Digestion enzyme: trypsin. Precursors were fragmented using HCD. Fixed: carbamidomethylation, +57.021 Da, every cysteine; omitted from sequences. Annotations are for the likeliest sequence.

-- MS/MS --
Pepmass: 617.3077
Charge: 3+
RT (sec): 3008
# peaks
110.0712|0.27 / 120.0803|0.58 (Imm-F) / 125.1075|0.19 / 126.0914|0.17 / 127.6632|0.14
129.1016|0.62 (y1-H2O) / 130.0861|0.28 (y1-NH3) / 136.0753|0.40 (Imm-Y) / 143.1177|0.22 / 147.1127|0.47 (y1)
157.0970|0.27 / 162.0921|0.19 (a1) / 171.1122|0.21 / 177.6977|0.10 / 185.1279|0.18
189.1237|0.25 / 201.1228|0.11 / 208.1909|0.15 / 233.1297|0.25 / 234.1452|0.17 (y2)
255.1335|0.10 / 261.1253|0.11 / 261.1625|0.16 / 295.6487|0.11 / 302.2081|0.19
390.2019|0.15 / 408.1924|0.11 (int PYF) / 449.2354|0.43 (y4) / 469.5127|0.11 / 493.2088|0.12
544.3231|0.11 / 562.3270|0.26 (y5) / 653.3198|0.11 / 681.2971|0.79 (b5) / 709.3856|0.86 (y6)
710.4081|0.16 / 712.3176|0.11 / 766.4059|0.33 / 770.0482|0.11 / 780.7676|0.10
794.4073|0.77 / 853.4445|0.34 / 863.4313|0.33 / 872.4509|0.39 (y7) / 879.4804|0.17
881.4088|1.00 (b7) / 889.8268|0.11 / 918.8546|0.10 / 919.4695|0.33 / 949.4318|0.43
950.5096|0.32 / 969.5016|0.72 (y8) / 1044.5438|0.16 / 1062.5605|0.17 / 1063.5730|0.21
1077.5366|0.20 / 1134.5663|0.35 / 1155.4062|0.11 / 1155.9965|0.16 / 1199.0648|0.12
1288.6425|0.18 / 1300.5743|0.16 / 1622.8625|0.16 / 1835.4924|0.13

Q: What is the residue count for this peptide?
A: A total of 15 residues.

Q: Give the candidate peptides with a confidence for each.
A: (ac)-FDRGYISPYFINTSK
Confidence: 0.99

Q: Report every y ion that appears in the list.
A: y1, y2, y4, y5, y6, y7 and y8.

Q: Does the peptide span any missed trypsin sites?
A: Cleavage did not occur after R3; the total is 1.

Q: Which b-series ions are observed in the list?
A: b5 and b7.

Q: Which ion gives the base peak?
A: The peak at m/z 881.4088 belongs to b7, i.e. the first 7 residues (FDRGYIS), charge 1+.